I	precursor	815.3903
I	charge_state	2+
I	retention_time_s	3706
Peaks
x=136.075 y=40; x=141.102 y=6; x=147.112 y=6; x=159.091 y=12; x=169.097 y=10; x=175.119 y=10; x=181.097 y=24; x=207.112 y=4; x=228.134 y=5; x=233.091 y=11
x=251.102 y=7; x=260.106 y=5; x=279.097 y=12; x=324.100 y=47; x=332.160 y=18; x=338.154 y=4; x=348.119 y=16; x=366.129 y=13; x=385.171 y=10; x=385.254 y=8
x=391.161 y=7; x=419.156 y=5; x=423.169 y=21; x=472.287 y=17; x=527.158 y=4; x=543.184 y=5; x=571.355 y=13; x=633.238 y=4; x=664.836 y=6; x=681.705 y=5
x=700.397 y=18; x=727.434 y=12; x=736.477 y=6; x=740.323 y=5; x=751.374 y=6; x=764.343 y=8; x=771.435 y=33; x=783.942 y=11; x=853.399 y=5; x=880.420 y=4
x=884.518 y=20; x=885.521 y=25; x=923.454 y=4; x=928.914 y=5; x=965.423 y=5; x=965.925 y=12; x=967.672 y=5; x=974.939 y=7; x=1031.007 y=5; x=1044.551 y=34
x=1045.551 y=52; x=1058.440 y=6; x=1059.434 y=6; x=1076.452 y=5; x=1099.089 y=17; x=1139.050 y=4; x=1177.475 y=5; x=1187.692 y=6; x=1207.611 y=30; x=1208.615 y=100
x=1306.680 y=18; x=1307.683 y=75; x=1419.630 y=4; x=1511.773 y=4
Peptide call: YC(cam)VYC(cam)LAEVSPLR - 99%
Mods: carbamidomethylation on C2 and carbamidomethylation on C5; Precursor error: -1.9 ppm; Explained intensity: 34%; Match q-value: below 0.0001; Source protein: Transcriptional adapter 2-beta (TADA2B, Q86TJ2); Position in protein: 8-20; Order not fixed by the main ion series: Y1-C2, P11-L12
Peaks accounted for:
| m/z | ion |
|---|---|
| 175.12 | y1 |
| 385.25 | y3 |
| 472.29 | y4 |
| 571.36 | y5 |
| 700.40 | y6 |
| 771.44 | y7 |
| 884.52 | y8 |
| 1044.55 | y9 |
| 1207.61 | y10 |
| 1306.68 | y11 |
| 324.10 | b2 |
| 423.17 | b3 |
| 1059.43 | b8 |
| 136.08 | imm(Y) |

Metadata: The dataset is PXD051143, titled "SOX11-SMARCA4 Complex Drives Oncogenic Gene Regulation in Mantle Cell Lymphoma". Species: Homo sapiens. Recorded for this sample: strain: JVM2; material: nuclear protein extract; genotype: BioID2-SOX11 fusion; treatment: doxycycline 0.1 ug/mL and biotin 50 uM; time: 24 h; extract: streptavidin pull-down of biotinylated proteins. Enzyme: trypsin. Instrument and fragmentation method: Orbitrap Fusion Lumos, HCD.